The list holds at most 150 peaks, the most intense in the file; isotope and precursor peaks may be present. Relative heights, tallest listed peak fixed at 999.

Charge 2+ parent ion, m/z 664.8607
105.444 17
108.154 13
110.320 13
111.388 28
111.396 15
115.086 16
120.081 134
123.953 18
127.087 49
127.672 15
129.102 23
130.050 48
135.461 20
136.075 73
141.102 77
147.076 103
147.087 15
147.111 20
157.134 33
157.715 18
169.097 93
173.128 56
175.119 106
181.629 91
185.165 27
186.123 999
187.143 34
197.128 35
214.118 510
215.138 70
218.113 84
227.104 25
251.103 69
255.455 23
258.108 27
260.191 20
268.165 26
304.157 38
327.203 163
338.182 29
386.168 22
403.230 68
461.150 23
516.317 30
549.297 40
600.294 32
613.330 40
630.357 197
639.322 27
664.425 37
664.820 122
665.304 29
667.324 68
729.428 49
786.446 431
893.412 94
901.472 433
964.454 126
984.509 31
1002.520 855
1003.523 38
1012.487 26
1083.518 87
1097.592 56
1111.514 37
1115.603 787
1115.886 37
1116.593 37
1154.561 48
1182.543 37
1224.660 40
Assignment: NVLTDGVNIVER
Confidence in the match: 0.99
Modified residues: none | Calculated monoisotopic mass: 1327.7096 Da | Bonds covered: 10 of 11 | Peptide ends: one end was not made by the enzyme | Order not fixed by the main ion series: N1-V2
Explained peaks: 175.119 y1, 186.123 a2, 187.143 LT-CO internal, 197.128 LT-H2O internal, 214.118 b2, 215.138 LT internal, 304.157 y2, 327.203 b3, 386.168 DGVN internal, 403.230 y3, 516.317 y4, 549.297 y10-H2O 2+, 600.294 b6, 613.330 y5-NH3, 630.357 y5, 729.428 y6, 786.446 y7, 901.472 y8, 984.509 y9-H2O, 1002.520 y9, 1003.523 y9 13C, 1097.592 y10-H2O, 1115.603 y10

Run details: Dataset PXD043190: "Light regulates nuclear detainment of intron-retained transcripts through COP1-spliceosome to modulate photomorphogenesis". Taxonomy: Arabidopsis thaliana. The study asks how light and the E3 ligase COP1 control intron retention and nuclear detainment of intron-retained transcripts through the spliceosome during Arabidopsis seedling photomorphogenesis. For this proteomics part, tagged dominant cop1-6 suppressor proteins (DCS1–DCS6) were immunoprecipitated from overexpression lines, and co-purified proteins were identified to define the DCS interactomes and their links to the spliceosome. Sample conditions: genotype: DCS2 overexpression (YFP tag); treatment: immunoprecipitation bait DCS2 (YFP tag). Enzyme: trypsin. Setup: Orbitrap Fusion, HCD.